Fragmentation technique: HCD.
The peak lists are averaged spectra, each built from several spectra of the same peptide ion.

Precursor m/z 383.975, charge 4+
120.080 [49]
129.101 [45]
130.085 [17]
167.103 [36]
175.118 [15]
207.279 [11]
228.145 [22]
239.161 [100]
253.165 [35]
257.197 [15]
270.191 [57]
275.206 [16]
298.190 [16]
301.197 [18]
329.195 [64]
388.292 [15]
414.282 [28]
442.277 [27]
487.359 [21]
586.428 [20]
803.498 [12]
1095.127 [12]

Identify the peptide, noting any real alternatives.
RATLENDFVVLKK (high)

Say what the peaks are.
275.21 is y2+; 388.29 is y3+; 487.36 is y4+; 586.43 is y5+; 228.15 is b2+; 329.20 is b3+; 442.28 is b4+; 129.10 is y1-H2O+; 130.09 is y1-NH3+; 257.20 is y2-H2O+; 301.20 is a3+; 414.28 is a4+; 120.08 is immonium F

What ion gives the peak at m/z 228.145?
The peak at m/z 228.145 belongs to b2+, i.e. the first 2 residues (RA), charge 1+.

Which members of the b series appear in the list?
b2, b3 and b4.

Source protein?
Keratin, type II cytoskeletal 78 (KRT78, Q8N1N4), residues 208 to 220.

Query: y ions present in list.
y2, y3, y4 and y5.